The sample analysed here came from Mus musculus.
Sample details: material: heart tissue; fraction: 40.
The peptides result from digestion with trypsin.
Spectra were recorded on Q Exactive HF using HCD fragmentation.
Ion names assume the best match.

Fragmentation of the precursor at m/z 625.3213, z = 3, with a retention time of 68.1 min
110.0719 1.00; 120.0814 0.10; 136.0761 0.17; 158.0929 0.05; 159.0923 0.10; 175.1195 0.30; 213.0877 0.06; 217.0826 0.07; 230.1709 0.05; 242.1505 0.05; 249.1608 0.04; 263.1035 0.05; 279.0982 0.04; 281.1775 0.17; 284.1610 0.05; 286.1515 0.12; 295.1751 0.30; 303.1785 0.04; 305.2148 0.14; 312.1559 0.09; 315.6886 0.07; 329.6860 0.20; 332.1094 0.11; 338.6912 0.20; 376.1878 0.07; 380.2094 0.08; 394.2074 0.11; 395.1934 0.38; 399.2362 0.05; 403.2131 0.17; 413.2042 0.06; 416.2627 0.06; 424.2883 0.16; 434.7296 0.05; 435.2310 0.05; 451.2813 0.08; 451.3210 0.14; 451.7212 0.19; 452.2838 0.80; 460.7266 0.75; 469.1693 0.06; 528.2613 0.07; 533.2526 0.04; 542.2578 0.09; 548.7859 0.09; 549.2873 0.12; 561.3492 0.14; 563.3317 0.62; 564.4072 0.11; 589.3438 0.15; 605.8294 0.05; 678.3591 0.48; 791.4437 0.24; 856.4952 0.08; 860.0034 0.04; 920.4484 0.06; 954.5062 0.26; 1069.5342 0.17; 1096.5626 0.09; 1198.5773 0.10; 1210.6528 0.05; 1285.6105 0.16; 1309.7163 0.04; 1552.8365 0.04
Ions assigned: H immonium at 110.0719, F immonium at 120.0814, Y immonium at 136.0761, y1-NH3 at 158.0929, y1 at 175.1195, int SE at 217.0826, int LQ at 242.1505, int DF at 263.1035, int DY at 279.0982, y2-NH3 at 286.1515, b2++ at 295.1751, y2 at 303.1785, whole tag at 305.2148, b3-H2O++ at 329.6860, int SED at 332.1094, b3++ at 338.6912, int IDF at 376.1878, b4-H2O++ at 394.2074, y3-NH3 at 399.2362, b4++ at 403.2131, y3 at 416.2627, a1 at 424.2883, b5-H2O++ at 451.7212, b1 at 452.2838, b5++ at 460.7266, int HSED at 469.1693, b6-H2O++ at 533.2526, b6++ at 542.2578, a2 at 561.3492, y4 at 563.3317, b2 at 589.3438, y5 at 678.3591, y6 at 791.4437, b5 at 920.4484, y7 at 954.5062, y8 at 1069.5342, y9 at 1198.5773, y10 at 1285.6105
First choice: [TMTpro]-FHSEDYIDFLQR (prob. 99%)
Precursor mass error: +4.8 ppm | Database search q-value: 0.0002 | Observed mass: 1872.942 Da